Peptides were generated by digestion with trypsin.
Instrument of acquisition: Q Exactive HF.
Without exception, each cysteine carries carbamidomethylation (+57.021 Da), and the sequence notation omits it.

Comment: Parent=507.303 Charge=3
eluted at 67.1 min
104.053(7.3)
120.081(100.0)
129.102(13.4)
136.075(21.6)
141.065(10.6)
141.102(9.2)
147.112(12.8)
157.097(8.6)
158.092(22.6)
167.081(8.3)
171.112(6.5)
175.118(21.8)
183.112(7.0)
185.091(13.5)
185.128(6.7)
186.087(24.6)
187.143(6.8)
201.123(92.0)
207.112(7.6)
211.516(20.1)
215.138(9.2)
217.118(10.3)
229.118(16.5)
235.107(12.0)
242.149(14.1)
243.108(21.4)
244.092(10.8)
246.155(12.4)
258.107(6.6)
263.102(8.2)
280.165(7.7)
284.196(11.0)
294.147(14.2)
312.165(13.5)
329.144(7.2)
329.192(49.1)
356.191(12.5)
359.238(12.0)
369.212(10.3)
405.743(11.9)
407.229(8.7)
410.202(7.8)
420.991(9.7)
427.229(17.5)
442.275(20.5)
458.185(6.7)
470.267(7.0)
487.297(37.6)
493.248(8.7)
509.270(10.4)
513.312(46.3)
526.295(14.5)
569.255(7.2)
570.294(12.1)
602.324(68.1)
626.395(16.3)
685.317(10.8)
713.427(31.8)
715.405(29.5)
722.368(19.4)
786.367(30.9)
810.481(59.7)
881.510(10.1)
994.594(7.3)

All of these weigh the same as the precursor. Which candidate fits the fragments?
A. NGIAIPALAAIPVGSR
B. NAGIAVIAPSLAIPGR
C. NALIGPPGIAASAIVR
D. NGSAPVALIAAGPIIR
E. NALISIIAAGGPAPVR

Option B. b and y ion matches: 3 for A, 15 for B, 2 for C, 2 for D and 3 for E.

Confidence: very strong, 99%
Fragment ions: 158.09 (a(2)); 175.12 (y(1)); 186.09 (b(2)); 242.15 (AGI internal); 243.11 (b(3)); 284.20 (IAV internal); 312.17 (y(3)-NH3); 329.19 (y(3)); 356.19 (b(4)); 369.21 (IAPS internal); 405.74 (y(8)(2+)); 410.20 (b(5)-NH3); 427.23 (b(5)); 442.28 (y(4)); 509.27 (b(6)-NH3); 513.31 (y(5)); 526.30 (b(6)); 626.40 (y(6)); 713.43 (y(7)); 810.48 (y(8)); 881.51 (y(9)); 994.59 (y(10))